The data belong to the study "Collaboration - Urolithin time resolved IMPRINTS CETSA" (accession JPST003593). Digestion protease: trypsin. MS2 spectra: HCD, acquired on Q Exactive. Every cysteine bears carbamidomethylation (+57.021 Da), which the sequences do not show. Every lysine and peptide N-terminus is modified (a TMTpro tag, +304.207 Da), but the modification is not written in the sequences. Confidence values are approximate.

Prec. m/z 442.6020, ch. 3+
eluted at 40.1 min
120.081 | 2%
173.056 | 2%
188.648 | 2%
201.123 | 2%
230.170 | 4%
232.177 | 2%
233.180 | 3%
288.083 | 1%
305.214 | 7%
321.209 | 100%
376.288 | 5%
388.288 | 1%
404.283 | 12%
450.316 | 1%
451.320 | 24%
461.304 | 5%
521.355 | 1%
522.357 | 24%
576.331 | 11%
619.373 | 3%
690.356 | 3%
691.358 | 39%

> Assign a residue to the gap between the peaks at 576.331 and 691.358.
The distance between the peaks is 115.027, which fits the residue mass of aspartate (D), 115.027.

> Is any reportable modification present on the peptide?
No modifications to list.

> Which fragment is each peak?
173.06 -> internal GD; 288.08 -> internal GDD; 305.21 -> tag ion; 376.29 -> a1; 404.28 -> b1; 451.32 -> y1; 461.30 -> b2; 522.36 -> y2; 576.33 -> b3; 691.36 -> b4

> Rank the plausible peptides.
VGDDIAK [0.99]